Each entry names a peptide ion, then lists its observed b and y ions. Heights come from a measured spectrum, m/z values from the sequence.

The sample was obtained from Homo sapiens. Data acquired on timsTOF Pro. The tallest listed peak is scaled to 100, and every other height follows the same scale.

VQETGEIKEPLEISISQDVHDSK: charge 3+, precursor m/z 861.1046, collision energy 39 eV
m/z: 349.17 | I: 40 = y3; m/z: 357.18 | I: 49 = b3
m/z: 458.22 | I: 61 = b4; m/z: 486.23 | I: 40 = y4
m/z: 514.75 | I: 74 = y9²⁺; m/z: 515.25 | I: 73 = b5
m/z: 558.27 | I: 78 = y10²⁺; m/z: 585.30 | I: 51 = y5
m/z: 614.81 | I: 100 = y11²⁺; m/z: 644.29 | I: 45 = b6
m/z: 677.35 | I: 57 = b12²⁺; m/z: 700.33 | I: 38 = y6
m/z: 733.89 | I: 77 = b13²⁺; m/z: 757.37 | I: 44 = b7
m/z: 784.40 | I: 44 = y14²⁺; m/z: 828.38 | I: 45 = y7
m/z: 912.97 | I: 39 = y16²⁺; m/z: 915.42 | I: 63 = y8
m/z: 941.49 | I: 60 = b17²⁺; m/z: 969.51 | I: 36 = y17²⁺
m/z: 1028.50 | I: 32 = y9; m/z: 1062.54 | I: 87 = y19²⁺
m/z: 1113.07 | I: 40 = y20²⁺; m/z: 1115.53 | I: 34 = y10
m/z: 1174.58 | I: 46 = b21²⁺; m/z: 1177.59 | I: 36 = y21²⁺
m/z: 1228.62 | I: 27 = y11; m/z: 1353.69 | I: 47 = b12
m/z: 1357.66 | I: 25 = y12

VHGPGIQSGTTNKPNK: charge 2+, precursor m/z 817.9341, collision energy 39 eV
m/z: 237.13 | I: 74 = b2; m/z: 294.16 | I: 45 = b3
m/z: 358.21 | I: 49 = y3; m/z: 486.30 | I: 46 = y4
m/z: 561.31 | I: 100 = b6; m/z: 600.35 | I: 45 = y5
m/z: 689.37 | I: 36 = b7; m/z: 701.39 | I: 45 = y6
m/z: 776.40 | I: 38 = b8; m/z: 859.46 | I: 12 = y8
m/z: 946.50 | I: 72 = y9; m/z: 1035.52 | I: 50 = b11
m/z: 1074.55 | I: 38 = y10; m/z: 1149.56 | I: 57 = b12
m/z: 1277.66 | I: 25 = b13; m/z: 1341.71 | I: 23 = y13
m/z: 1398.73 | I: 16 = y14

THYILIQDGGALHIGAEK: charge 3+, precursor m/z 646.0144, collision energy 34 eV
m/z: 384.22 | I: 40 = y7²⁺; m/z: 402.18 | I: 56 = b3
m/z: 404.21 | I: 50 = y4; m/z: 476.76 | I: 48 = y10²⁺
m/z: 515.26 | I: 41 = b4; m/z: 517.30 | I: 59 = y5
m/z: 534.28 | I: 72 = y11²⁺; m/z: 585.30 | I: 49 = b11²⁺
m/z: 598.31 | I: 100 = y12²⁺; m/z: 628.35 | I: 87 = b5
m/z: 654.36 | I: 36 = y6; m/z: 654.85 | I: 62 = y13²⁺
m/z: 711.39 | I: 38 = y14²⁺; m/z: 741.43 | I: 43 = b6
m/z: 767.44 | I: 60 = y7; m/z: 838.48 | I: 34 = y8
m/z: 849.46 | I: 50 = y16²⁺; m/z: 895.50 | I: 45 = y9
m/z: 952.52 | I: 21 = y10; m/z: 984.51 | I: 22 = b8
m/z: 1067.55 | I: 17 = y11; m/z: 1195.61 | I: 31 = y12
m/z: 1308.69 | I: 27 = y13

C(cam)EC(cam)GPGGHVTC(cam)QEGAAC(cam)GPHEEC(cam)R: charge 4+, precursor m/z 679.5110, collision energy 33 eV
m/z: 290.08 | I: 82 = b2; m/z: 335.15 | I: 51 = y2
m/z: 414.18 | I: 47 = y6²⁺; m/z: 428.15 | I: 79 = b8²⁺
m/z: 507.13 | I: 100 = b4; m/z: 558.22 | I: 20 = y9²⁺
m/z: 593.23 | I: 50 = y4; m/z: 622.25 | I: 70 = y11²⁺
m/z: 686.77 | I: 89 = y12²⁺; m/z: 730.29 | I: 47 = y5
m/z: 750.80 | I: 53 = y13²⁺; m/z: 765.28 | I: 46 = b14²⁺
m/z: 800.80 | I: 63 = b15²⁺; m/z: 827.35 | I: 58 = y6
m/z: 830.82 | I: 86 = y14²⁺; m/z: 881.34 | I: 53 = y15²⁺
m/z: 884.37 | I: 56 = y7; m/z: 930.87 | I: 63 = y16²⁺
m/z: 999.40 | I: 43 = y17²⁺; m/z: 1044.40 | I: 41 = y8
m/z: 1115.44 | I: 46 = y9; m/z: 1243.49 | I: 24 = y11

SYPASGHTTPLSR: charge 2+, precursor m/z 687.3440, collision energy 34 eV
m/z: 472.29 | I: 63 = y4; m/z: 573.34 | I: 57 = y5
m/z: 674.38 | I: 100 = y6; m/z: 700.30 | I: 8 = b7
m/z: 801.35 | I: 34 = b8; m/z: 811.44 | I: 76 = y7
m/z: 868.46 | I: 79 = y8; m/z: 955.50 | I: 69 = y9
m/z: 1026.53 | I: 28 = y10; m/z: 1123.59 | I: 63 = y11
m/z: 1199.57 | I: 51 = b12

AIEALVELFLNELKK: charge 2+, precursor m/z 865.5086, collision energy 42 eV
m/z: 314.17 | I: 69 = b3; m/z: 385.21 | I: 100 = b4
m/z: 388.29 | I: 61 = y3; m/z: 498.29 | I: 76 = b5
m/z: 597.36 | I: 65 = b6; m/z: 631.38 | I: 50 = y5
m/z: 726.40 | I: 48 = b7; m/z: 744.46 | I: 81 = y6
m/z: 839.49 | I: 39 = b8; m/z: 891.53 | I: 35 = y7
m/z: 1004.61 | I: 74 = y8; m/z: 1133.66 | I: 77 = y9
m/z: 1232.72 | I: 60 = y10; m/z: 1345.81 | I: 35 = y11
m/z: 1416.85 | I: 46 = y12

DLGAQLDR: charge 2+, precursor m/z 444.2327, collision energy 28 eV
m/z: 286.14 | I: 100 = b3; m/z: 290.15 | I: 76 = y2
m/z: 403.23 | I: 65 = y3; m/z: 531.29 | I: 45 = y4
m/z: 602.33 | I: 48 = y5; m/z: 659.35 | I: 73 = y6

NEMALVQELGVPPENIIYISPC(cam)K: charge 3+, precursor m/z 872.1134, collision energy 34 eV
m/z: 715.87 | I: 43 = y12²⁺; m/z: 793.92 | I: 45 = y14²⁺
m/z: 850.46 | I: 62 = y15²⁺; m/z: 915.42 | I: 100 = b8
m/z: 1028.51 | I: 84 = b9; m/z: 1028.54 | I: 14 = y18²⁺
m/z: 1236.63 | I: 44 = y10; m/z: 1250.64 | I: 30 = y22²⁺
m/z: 1430.73 | I: 45 = y12; m/z: 1586.82 | I: 32 = y14